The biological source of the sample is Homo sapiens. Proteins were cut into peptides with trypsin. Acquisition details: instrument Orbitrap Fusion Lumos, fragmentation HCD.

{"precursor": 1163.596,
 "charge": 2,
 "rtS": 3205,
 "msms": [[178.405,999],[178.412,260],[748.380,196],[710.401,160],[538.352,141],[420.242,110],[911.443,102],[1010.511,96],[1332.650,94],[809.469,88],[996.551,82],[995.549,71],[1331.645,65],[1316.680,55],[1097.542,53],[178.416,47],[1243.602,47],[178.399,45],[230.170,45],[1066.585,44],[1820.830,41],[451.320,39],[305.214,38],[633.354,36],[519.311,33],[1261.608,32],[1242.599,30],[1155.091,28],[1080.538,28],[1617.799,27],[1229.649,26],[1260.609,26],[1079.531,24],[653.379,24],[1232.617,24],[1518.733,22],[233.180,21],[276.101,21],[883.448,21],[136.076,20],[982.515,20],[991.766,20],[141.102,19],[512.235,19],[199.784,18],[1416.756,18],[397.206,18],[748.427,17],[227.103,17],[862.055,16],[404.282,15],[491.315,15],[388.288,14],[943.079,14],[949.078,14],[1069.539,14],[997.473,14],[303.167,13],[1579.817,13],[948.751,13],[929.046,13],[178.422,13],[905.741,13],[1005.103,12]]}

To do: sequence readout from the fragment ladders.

A neutral mass of 2325.177 Da follows from the precursor at m/z 1163.596 with charge 2+.

Starting from water plus a proton (19.018), the y series reads from the C-terminus:
y1 451.320: +432.302 = K(+304.21)
y2 538.352: +87.032 = S
y3 653.379: +115.027 = D
y4 710.401: +57.022 = G
y5 809.469: +99.068 = V
y6 995.549: +186.080 = W
y7 1066.585: +71.036 = A
y8 1229.649: +163.064 = Y
y9 1316.680: +87.031 = S
From the end of the y ladder to the whole peptide (MH+): 1009.50 = residues not identified by this step

b series, N-terminal residue first, counted from a proton (1.007):
b1 420.242: +419.235 = D with the terminal +304.21
b2 519.311: +99.069 = V
b3 633.354: +114.043 = N
b4 748.380: +115.026 = D
b5 911.443: +163.063 = Y
b6 1010.511: +99.068 = V
b7 1097.542: +87.031 = S
b8 1260.609: +163.067 = Y
b9 1331.645: +71.036 = A

matched_peptide = (tmtpro)-DVNDYVSYAWVGDSK(tmtpro); calculated_mass = 2325.177 Da.

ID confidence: 0.99
Labelled peaks: 451.32 y(1) | 538.35 y(2) | 653.38 y(3) | 710.40 y(4) | 809.47 y(5) | 995.55 y(6) | 1066.59 y(7) | 1229.65 y(8) | 1316.68 y(9) | 420.24 b(1) | 519.31 b(2) | 633.35 b(3) | 748.38 b(4) | 911.44 b(5) | 1010.51 b(6) | 1097.54 b(7) | 1260.61 b(8) | 1331.65 b(9) | 1079.53 b(7)-18 | 1242.60 b(8)-18 | 491.32 a(2) | 883.45 a(5) | 982.52 a(6) | 1232.62 a(8) | 1155.09 parent-17^2 | 136.08 Y immonium | 305.21 whole tag | 996.55 y(6) M+1 | 1080.54 b(7)-18 M+1 | 1261.61 b(8) M+1 | 1332.65 b(9) M+1